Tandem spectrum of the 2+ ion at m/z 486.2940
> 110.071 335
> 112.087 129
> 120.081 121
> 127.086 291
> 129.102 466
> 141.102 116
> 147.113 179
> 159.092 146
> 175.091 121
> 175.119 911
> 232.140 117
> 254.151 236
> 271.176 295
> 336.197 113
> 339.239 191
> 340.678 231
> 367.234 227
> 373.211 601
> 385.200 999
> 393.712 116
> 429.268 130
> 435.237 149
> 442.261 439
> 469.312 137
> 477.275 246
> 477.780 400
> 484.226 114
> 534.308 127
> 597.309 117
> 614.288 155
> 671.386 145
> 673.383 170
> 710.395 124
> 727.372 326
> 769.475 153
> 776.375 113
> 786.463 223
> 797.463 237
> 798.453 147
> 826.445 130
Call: APLRVPYR
Assignment confidence: 0.90
Theoretical neutral mass: 970.5712 Da
Explained intensity: 31%
Cleavages seen: 3 of 7
Order not shown by the fragments: A1-R4, P6-Y7
Peak identities:
- 112.087: immonium R-NH3
- 141.102: a2
- 175.119: y1
- 435.237: y3
- 442.261: y7-NH3^2
- 477.780: precursor-NH3^2
- 534.308: y4
- 673.383: y5-NH3
- 769.475: a7
- 786.463: y6-NH3
- 797.463: b7

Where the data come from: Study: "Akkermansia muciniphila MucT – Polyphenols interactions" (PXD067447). The biological source of the sample is Akkermansia muciniphila ATCC BAA-835. Recorded for this sample: strain: MucT (ATCC BAA-835); material: cells; medium: basal medium; treatment: vehicle control; time: 21 h. Digestion protease: trypsin. The spectra come from Orbitrap Exploris 480, and fragmentation was by HCD.